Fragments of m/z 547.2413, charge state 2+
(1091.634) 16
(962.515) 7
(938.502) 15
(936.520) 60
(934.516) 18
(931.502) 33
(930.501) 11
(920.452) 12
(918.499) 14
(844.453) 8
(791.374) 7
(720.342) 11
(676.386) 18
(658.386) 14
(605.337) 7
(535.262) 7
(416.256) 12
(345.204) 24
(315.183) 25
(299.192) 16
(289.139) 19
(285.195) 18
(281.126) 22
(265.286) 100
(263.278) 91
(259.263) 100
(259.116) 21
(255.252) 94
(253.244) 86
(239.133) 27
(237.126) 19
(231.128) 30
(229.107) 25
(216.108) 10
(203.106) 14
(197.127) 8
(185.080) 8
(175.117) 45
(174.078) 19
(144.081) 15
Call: [Acetyl]-MEAANC[Carbamidomethyl]SLR (high, 90%)
Modified residues: acetylation on the N-terminus and carbamidomethylation on C6; Formula: C42H72N14O16S2; Theoretical neutral mass: 1092.4692 Da; Share of listed intensity explained: 6%; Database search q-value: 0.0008; Precursor neutral mass: 1092.468 Da
Fragment assignments:
m/z 175.117: y1
m/z 535.262: y4
m/z 720.342: y6
m/z 791.374: y7

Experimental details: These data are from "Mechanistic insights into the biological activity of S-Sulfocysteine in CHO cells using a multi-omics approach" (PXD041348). Sample organism: Cricetulus griseus. The sample: run type: fraction series; strain: CHO-K1 GS; material: cells; extract: tryptic peptides, high pH reversed-phase fraction; fraction: fraction 1. The peptides result from digestion with trypsin. Instrument used: timsTOF Pro.